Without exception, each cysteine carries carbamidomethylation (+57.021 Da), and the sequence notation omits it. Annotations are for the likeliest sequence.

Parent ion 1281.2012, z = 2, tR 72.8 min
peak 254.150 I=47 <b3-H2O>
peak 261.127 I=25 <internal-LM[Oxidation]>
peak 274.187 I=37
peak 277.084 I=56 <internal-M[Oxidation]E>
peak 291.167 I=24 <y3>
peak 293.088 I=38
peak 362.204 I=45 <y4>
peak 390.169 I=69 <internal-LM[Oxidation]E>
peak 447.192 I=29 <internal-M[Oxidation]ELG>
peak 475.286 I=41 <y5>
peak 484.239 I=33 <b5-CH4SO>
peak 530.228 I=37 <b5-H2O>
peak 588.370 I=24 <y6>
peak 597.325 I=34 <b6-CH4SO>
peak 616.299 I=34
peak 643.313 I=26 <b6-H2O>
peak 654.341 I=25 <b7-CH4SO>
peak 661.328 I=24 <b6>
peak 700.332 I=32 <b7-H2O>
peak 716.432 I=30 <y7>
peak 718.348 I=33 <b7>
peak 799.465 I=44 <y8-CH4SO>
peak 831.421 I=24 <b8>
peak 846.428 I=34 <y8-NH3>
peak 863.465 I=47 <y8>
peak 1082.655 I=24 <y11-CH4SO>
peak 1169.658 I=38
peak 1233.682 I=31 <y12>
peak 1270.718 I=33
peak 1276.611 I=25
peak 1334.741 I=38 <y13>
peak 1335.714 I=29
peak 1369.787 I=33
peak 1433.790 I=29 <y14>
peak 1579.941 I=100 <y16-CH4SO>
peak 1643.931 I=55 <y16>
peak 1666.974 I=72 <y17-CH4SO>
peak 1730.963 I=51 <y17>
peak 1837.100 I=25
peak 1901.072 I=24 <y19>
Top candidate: GTLM[Oxidation]ELGISPIVTSGLIM[Oxidation]QLLAGSK
Estimated probability: 99%
Also possible: none close
Mass error: +0.9 ppm | Share of listed intensity explained: 81% | Bonds covered: 13 of 24 | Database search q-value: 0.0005 | Observed mass: 2560.388 Da | Residues the ladder does not order: G1-L6, P10-I11, S14-I17, G23-K25

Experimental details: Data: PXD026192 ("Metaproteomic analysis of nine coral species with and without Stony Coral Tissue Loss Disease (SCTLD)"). Coral skeleton with tissue was lysed in 5% SDS by brushing and tip sonication, then reduced (DTT), alkylated (CAA) and trypsin-digested on micro S-traps; label-free bottom-up LC-MS/MS on an Orbitrap Fusion Lumos. Sample details: organism: Meandrina meandrites; material: coral nubbin (tissue with skeleton). The protein sample was treated with trypsin for digestion. The peptides were measured on Orbitrap Fusion Lumos.